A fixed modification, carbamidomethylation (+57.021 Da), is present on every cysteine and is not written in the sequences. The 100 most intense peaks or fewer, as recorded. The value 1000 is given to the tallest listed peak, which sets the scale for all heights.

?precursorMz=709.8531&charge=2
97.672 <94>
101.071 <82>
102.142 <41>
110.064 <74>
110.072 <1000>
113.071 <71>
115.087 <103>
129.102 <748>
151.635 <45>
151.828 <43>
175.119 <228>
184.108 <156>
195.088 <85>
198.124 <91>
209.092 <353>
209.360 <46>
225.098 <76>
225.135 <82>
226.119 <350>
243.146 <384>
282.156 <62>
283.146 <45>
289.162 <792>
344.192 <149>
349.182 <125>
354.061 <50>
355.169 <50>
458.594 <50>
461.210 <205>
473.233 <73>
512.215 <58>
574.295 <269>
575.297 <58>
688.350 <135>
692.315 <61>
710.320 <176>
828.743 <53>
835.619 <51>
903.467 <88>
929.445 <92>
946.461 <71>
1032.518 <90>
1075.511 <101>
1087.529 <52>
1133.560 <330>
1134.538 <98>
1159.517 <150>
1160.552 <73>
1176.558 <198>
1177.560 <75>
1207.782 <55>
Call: NKTENTR[+0.9840]LGDNR
Confidence: 98%
Mods: citrullination on R7
Chemical formula: C55H95N21O23
Monoisotopic mass: 1417.6910 Da
Precursor error: +0.5 ppm
Matched intensity: 41%
Measured neutral mass: 1417.692 Da
Identified fragments: 175.119 y1 | 289.162 y2 | 461.210 y4 | 574.295 y5 | 946.461 y8 | 1075.511 y9 | 1176.558 y10 | 243.146 b2 | 344.192 b3 | 473.233 b4 | 929.445 y8-NH3 | 1159.517 y10-NH3 | 225.135 b2-H2O | 226.119 b2-NH3 | 575.297 y5 iso1 | 1177.560 y10 iso1

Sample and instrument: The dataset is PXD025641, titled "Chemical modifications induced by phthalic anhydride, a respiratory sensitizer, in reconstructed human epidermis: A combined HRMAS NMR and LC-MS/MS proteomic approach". Species: Homo sapiens. Proteins precipitated with ammonium acetate in methanol, reduced with DTT, alkylated with iodoacetamide, trypsin digested; C18 nanoLC (160 min gradient), Orbitrap with HCD fragmentation, data-dependent MS/MS. The digesting enzyme was trypsin. Analysis was carried out on Q Exactive HF.